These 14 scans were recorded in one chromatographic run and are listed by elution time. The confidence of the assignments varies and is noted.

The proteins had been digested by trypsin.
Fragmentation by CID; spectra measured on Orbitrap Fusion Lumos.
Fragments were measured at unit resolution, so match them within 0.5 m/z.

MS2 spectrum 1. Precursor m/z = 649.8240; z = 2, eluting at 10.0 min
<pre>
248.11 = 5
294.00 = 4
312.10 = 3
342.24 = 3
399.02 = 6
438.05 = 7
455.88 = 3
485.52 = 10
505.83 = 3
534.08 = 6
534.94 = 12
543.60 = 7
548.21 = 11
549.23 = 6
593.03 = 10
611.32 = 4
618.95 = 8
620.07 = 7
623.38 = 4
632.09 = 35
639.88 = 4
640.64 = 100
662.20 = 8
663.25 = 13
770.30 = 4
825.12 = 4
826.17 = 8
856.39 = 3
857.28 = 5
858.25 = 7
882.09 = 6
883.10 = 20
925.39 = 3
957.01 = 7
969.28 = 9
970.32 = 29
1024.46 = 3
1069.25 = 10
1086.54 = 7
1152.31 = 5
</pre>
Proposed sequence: QTVSGYNGGSVTK via the M+1 peak (probable); QTVSGYN[Deamidated]GGSVTK (outside chance)
Marked peaks (best match):
mz,ion
248.11,y2 +TK
548.21,y6
662.20,y7 +N
969.28,y10 +SGY
485.52,y10++
534.94,y11++ +V
312.10,b3-NH3
399.02,b4-NH3
640.64,prec-H2O++

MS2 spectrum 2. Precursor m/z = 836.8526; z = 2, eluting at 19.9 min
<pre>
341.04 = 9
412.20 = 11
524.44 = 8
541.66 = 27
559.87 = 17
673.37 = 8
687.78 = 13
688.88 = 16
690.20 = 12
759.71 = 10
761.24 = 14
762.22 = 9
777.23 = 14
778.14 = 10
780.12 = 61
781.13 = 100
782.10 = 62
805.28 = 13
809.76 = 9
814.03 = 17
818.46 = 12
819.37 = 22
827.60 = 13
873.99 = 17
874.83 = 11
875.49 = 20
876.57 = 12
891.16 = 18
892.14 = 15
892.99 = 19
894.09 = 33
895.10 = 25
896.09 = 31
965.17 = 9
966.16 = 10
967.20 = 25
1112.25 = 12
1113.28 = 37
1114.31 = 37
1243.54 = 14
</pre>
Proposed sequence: EDNAEFANPGYNDSK via the M+2 peak (probable)
Marked peaks:
mz,ion
780.12,y7
894.09,y8 +N
965.17,y9 +A
1112.25,y10 +F
777.23,b7
891.16,b8 +N
341.04,b3-H2O
688.88,b6-NH3

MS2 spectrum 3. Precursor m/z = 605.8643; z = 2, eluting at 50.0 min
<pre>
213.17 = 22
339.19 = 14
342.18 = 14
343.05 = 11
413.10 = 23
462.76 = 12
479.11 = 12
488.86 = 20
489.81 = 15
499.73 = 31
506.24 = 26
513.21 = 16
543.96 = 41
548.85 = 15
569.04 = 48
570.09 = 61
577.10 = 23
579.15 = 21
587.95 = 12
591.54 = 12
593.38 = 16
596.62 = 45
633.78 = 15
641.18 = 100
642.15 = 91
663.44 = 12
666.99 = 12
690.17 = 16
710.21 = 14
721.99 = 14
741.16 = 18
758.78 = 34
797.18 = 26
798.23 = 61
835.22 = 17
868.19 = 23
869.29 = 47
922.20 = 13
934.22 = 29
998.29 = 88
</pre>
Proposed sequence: LVEAGVPAALAAK via the M+1 peak (secure)
Marked peaks:
mz,ion
543.96,y6
641.18,y7 +P
797.18,y9 +GV
868.19,y10 +A
499.73,y11++ +E
548.85,y12++ +V
342.18,b3 +LVE
413.10,b4 +A
569.04,b6 +GV

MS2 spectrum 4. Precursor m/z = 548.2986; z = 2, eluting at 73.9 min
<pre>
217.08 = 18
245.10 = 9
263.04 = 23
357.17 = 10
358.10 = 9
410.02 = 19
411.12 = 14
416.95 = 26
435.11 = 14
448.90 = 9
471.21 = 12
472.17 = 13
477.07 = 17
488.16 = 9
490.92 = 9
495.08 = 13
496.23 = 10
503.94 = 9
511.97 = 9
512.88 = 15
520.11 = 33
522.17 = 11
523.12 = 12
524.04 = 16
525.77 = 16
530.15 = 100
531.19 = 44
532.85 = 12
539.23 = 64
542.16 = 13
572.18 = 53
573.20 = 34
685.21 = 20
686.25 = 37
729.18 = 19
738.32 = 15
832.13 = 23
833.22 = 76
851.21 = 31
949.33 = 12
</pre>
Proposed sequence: FDFITNPIK via the M+1 peak (secure)
Marked peaks:
mz,ion
357.17,y3 +PIK
471.21,y4 +N
572.18,y5 +T
685.21,y6 +I
832.13,y7 +F
416.95,y7++
263.04,b2 +FD
410.02,b3 +F
523.12,b4 +I
738.32,b6 +TN
245.10,b2-H2O

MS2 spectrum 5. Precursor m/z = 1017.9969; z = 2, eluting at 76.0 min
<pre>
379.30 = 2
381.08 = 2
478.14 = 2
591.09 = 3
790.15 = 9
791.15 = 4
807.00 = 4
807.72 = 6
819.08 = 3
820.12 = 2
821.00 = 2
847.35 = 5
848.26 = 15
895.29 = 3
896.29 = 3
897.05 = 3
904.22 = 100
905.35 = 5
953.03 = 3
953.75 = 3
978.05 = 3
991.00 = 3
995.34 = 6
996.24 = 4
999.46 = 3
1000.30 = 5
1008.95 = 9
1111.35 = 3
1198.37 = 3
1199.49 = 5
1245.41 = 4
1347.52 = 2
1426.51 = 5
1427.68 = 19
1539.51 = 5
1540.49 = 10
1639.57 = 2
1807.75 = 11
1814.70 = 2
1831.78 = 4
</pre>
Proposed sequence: QVPAVLC[Nethylmaleimide]STGYSEEQLGK via the M+1 peak (probable)
Marked peaks:
mz,ion
790.15,y7
1111.35,y10 +TGY
1198.37,y11 +S
1426.51,y12 +C[Nethylmaleimide]
1539.51,y13 +L
904.22,y16++ +PAV
478.14,b5-NH3
819.08,b7-NH3
895.29,a8
791.15,y7 M+1

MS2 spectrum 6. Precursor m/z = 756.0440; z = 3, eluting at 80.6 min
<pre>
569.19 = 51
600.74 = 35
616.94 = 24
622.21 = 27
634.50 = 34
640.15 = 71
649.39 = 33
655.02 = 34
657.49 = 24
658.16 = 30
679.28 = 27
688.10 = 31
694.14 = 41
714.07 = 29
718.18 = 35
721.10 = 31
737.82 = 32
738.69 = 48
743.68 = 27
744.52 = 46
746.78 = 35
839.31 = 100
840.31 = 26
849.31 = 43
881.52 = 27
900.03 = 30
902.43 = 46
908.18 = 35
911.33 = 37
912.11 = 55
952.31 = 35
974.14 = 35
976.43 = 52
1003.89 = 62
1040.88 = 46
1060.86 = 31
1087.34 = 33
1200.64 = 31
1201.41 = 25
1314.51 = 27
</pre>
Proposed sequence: NAEEHLDYDILLAQAGDHLK via the M+1 peak (secure)
Marked peaks:
mz,ion
569.19,y5
640.15,y6 +A
839.31,y8 +AQ
952.31,y9 +L
911.33,y16++
976.43,y17++ +E
1040.88,y18++ +E
694.14,b6
1087.34,b9 +DYD
600.74,b10++ +I
657.49,b11++ +L
714.07,b12++ +L
849.31,b15++ +AQA
1003.89,b18++ +GDH
622.21,y6-H2O
840.31,y8 M+1

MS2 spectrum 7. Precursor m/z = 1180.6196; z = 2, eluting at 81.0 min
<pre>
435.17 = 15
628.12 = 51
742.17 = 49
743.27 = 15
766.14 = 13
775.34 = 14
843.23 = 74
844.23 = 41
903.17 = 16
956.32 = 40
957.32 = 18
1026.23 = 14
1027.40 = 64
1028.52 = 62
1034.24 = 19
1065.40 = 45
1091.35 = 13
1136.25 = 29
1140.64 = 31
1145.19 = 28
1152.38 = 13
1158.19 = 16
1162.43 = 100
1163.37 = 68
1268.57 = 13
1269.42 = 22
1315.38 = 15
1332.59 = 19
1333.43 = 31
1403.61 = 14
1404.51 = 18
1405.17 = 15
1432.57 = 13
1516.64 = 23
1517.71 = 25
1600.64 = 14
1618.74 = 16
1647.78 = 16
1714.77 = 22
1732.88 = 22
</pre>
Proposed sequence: IAVEATQNTYQ[Deamidated]IAITNPAEGVR (favoured); IAVEATQNTYQIAITNPAEGVR via the M+1 peak (outside chance); IAVEATQN[Deamidated]TYQIAITNPAEGVR (outside chance)
Marked peaks (best match):
mz,ion
628.12,y6
742.17,y7 +N
843.23,y8 +T
956.32,y9 +I
1027.40,y10 +A
1140.64,y11 +I
1269.42,y12 +Q[Deamidated]
1432.57,y13 +Y
1647.78,y15 +NT
1091.35,b10
1333.43,b12 +Q[Deamidated]I
1404.51,b13 +A
1517.71,b14 +I
1618.74,b15 +T
1516.64,y14-NH3
1315.38,b12-H2O
1600.64,b15-H2O
1714.77,b16-H2O
743.27,y7 M+1
844.23,y8 M+1
957.32,y9 M+1

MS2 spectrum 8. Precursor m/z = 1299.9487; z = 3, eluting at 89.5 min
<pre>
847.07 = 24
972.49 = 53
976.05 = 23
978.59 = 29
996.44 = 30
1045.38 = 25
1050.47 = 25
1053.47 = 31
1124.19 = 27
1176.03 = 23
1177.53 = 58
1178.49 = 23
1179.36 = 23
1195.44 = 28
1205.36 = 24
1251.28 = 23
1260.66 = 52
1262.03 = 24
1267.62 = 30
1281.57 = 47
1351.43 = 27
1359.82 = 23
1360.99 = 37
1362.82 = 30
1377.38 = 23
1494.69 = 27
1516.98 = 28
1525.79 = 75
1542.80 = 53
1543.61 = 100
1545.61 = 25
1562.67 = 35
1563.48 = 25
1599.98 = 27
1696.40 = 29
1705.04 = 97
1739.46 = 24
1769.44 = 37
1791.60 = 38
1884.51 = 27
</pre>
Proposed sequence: SGGASEPLLPHQPSLETQLYC[Nethylmaleimide]GQ[Deamidated]AEGGSEGPSTSGTLK via the M+1 peak (uncertain); SGGASEPLLPHQ[Deamidated]PSLETQLYC[Nethylmaleimide]GQAEGGSEGPSTSGTLK via the M+1 peak (outside chance); SGGASEPLLPHQPSLETQ[Deamidated]LYC[Nethylmaleimide]GQAEGGSEGPSTSGTLK via the M+1 peak (outside chance); SGGASEPLLPHQPSLETQLYC[Nethylmaleimide]GQAEGGSEGPSTSGTLK via the M+2 peak (outside chance)
Marked peaks (best match):
mz,ion
1177.53,y13
1791.60,y18
1494.69,y28++
1543.61,y29++ +P
1599.98,y30++ +L
1705.04,y32++ +PL
1769.44,y33++ +E
972.49,b19++
1053.47,b20++ +Y
1260.66,b23++ +C[Nethylmaleimide]GQ[Deamidated]
1360.99,b25++ +AE
1525.79,b29++
1045.38,y11-H2O or b20-NH3++
1178.49,y13 M+1

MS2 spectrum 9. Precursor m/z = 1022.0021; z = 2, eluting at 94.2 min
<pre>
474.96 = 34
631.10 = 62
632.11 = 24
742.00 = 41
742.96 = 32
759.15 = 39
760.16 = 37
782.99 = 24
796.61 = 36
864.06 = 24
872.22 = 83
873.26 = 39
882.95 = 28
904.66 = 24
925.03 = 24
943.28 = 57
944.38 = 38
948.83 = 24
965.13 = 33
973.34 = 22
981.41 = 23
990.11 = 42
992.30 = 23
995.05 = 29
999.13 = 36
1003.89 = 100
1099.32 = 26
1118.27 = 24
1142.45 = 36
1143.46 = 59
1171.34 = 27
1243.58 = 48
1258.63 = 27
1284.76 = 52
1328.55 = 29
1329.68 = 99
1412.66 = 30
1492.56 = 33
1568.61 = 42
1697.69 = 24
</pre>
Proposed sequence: SFQSTYWQ[Deamidated]AAIQGVEQAK (favoured); SFQSTYWQAAIQ[Deamidated]GVEQAK (outside chance)
Marked peaks (best match):
mz,ion
474.96,y4
631.10,y6 +GV
759.15,y7 +Q
872.22,y8 +I
943.28,y9 +A
1143.46,y11 +Q[Deamidated]A
1329.68,y12 +W
1492.56,y13 +Y
904.66,y16++ +QST
1171.34,b10
1412.66,b12 +IQ
1568.61,b14 +GV
1697.69,b15 +E
882.95,b7-NH3
632.11,y6 M+1
873.26,y8 M+1
944.38,y9 M+1

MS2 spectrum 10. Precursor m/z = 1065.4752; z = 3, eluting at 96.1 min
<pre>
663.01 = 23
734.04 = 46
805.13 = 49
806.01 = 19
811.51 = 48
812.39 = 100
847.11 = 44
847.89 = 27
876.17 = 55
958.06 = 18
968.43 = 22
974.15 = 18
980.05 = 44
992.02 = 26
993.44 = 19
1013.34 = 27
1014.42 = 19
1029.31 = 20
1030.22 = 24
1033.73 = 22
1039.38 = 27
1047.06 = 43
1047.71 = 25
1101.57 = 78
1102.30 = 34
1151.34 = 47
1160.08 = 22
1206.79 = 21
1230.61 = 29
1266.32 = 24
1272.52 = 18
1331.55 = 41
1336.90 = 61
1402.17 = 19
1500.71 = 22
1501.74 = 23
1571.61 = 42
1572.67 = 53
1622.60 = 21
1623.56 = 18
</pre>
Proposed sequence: GVSFMENQVGWHGAAPNDEQYAAAMEDLR via the M+1 peak (probable)
Marked peaks:
mz,ion
663.01,y5
734.04,y6 +A
805.13,y7 +A
876.17,y8 +A
1039.38,y9 +Y
1622.60,y14
811.51,y14++
847.11,y15++ +A
980.05,y18++ +HGA
1101.57,y20++ +GW
1151.34,y21++ +V
1272.52,y23++ +NQ
1336.90,y24++ +E
1402.17,y25++ +M
992.02,b9
1571.61,b15
1230.61,b23++
1266.32,b24++ +A
1331.55,b25++ +M
974.15,b9-H2O
806.01,y7 M+1
1623.56,y14 M+1

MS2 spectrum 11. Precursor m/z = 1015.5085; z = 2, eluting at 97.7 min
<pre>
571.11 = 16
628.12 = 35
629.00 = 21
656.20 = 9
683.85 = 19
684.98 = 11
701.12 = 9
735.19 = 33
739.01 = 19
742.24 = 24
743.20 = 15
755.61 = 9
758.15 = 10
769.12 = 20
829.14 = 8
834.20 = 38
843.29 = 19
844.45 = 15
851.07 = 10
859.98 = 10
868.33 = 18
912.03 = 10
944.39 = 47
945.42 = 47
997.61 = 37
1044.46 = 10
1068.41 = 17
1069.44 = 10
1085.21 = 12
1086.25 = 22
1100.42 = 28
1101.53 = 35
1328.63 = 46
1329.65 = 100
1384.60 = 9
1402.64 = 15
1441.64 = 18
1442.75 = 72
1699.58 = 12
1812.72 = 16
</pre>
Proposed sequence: ANDMGVIC[Nethylmaleimide]GVTTN[Deamidated]PSLIAK (favoured); ANDMGVIC[Nethylmaleimide]GVTTNPSLIAK via the M+1 peak (outside chance); AN[Deamidated]DMGVIC[Nethylmaleimide]GVTTNPSLIAK (outside chance)
Marked peaks (best match):
mz,ion
628.12,y6
945.42,y9 +TTN[Deamidated]
1044.46,y10 +V
1101.53,y11 +G
1329.65,y12 +C[Nethylmaleimide]
1442.75,y13 +I
701.12,b7
1085.21,b10 +C[Nethylmaleimide]GV
1402.64,b13 +TTN[Deamidated]
1699.58,b16 +PSL
1812.72,b17 +I
571.11,b6-NH3
1068.41,b10-NH3
1384.60,b13-H2O
1069.44,b10-NH3 M+1

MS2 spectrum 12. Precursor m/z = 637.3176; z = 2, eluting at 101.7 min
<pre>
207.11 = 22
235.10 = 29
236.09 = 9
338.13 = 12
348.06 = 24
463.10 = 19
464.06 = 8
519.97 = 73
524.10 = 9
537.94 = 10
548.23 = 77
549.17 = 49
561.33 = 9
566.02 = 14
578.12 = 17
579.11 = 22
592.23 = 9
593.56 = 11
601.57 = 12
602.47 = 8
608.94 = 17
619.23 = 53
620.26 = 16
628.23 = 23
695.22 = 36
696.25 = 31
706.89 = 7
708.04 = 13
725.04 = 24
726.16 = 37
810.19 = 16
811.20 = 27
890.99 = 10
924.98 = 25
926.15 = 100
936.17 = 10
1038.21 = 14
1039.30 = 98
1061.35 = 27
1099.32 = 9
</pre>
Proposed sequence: SFLDDFPIYR via the M+1 peak (secure)
Marked peaks:
mz,ion
338.13,y2 +YR
548.23,y4 +PI
695.22,y5 +F
810.19,y6 +D
1038.21,y8 +LD
519.97,y8++
593.56,y9++ +F
235.10,b2 +SF
348.06,b3 +L
463.10,b4 +D
578.12,b5 +D
725.04,b6 +F
706.89,b6-H2O
207.11,a2
464.06,b4 M+1

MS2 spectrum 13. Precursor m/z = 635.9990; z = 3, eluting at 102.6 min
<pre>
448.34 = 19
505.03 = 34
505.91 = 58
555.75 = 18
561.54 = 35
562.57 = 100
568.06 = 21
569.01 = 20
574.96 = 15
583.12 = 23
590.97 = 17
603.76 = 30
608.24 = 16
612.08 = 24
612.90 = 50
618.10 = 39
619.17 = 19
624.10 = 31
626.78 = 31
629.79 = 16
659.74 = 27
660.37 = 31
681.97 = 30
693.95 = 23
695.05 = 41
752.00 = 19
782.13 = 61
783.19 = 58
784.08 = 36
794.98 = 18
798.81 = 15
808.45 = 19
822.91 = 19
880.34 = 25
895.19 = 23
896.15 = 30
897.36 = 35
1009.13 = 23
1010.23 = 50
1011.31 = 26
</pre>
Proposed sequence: unknown

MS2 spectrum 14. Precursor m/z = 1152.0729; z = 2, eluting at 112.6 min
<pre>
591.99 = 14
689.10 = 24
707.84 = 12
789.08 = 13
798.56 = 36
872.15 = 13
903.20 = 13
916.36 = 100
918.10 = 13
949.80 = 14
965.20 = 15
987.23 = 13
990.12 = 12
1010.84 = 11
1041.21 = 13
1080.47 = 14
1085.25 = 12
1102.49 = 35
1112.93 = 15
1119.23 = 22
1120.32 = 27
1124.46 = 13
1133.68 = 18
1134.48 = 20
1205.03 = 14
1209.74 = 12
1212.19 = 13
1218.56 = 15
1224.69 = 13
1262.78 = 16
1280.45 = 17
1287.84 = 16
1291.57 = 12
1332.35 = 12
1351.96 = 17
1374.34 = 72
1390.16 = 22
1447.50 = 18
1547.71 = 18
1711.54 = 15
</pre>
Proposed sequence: TILEALNTDLVC[Nethylmaleimide]DAINTAMR via the M+1 peak (uncertain); TILEALN[Deamidated]TDLVC[Nethylmaleimide]DAINTAMR (outside chance)
Marked peaks (best match):
mz,ion
591.99,y5
1119.23,y9
1218.56,y10 +V
1547.71,y13 +TDL
1102.49,y9-NH3